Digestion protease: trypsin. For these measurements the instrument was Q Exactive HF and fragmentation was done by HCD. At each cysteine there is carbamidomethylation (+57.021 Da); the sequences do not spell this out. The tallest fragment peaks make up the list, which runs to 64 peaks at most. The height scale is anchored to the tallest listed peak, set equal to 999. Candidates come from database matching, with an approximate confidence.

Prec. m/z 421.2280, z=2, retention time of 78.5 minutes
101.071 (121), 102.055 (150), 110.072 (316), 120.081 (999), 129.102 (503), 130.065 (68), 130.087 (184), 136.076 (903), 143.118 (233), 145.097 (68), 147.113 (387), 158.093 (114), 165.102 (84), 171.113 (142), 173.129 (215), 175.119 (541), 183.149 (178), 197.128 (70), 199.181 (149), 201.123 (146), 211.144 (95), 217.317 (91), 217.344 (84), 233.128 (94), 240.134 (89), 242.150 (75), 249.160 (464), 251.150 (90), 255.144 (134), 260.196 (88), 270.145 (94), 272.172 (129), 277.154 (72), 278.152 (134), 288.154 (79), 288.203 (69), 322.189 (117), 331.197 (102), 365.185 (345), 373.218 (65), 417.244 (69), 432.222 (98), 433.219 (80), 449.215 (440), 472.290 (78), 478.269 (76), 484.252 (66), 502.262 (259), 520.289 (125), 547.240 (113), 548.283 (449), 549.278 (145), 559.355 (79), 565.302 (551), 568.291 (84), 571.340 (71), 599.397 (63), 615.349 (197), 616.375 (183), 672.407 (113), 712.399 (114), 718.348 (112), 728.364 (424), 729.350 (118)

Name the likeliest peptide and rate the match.
IYSISMK (prob. 0.99)

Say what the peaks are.
147.11: y1; 278.15: y2; 365.19: y3; 478.27: y4; 565.30: y5; 728.36: y6; 277.15: b2; 129.10: y1-H2O; 130.09: y1-NH3; 249.16: a2; 270.15: int SIS-H2O; 288.15: int SIS; 136.08: imm. Y